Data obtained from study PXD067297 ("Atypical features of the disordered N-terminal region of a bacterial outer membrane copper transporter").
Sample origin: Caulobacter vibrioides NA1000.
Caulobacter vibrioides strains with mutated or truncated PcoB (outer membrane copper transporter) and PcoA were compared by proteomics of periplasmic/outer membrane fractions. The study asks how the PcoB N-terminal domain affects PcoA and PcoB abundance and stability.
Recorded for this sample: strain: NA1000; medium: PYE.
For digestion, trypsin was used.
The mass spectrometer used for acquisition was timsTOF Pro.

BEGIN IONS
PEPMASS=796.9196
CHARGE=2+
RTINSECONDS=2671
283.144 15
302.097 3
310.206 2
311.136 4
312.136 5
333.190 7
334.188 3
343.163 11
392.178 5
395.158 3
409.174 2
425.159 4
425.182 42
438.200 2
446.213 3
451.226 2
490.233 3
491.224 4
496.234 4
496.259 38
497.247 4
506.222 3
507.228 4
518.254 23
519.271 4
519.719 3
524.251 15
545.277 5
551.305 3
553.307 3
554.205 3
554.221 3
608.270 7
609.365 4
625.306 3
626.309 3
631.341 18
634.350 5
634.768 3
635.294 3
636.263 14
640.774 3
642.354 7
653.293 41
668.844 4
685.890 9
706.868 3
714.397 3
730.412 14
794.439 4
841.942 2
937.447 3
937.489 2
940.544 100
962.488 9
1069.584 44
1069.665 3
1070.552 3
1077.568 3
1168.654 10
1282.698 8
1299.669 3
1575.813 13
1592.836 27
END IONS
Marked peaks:
ion	m/z
y5	518.254
y6	631.341
y7	730.412
y9	940.544
y10	1069.584
y11	1168.654
y12	1282.698
b2	311.136
b3	425.182
b4	524.251
b5	653.293
b8	962.488
y13-NH3^2+	706.868
b4-NH3	507.228
b5-NH3	636.263
a2	283.144
p	1592.836
int. NVE	343.163
Peptide candidates:
  YFNVEPLVIGENAK (confidence 99%)
Precursor error: +0.0 ppm | Explained intensity: 66% | Bond coverage: 7 of 13 | Observed mass: 1591.825 Da | Residues whose order the peaks leave open: Y1-F2, P6-L7, G10-K14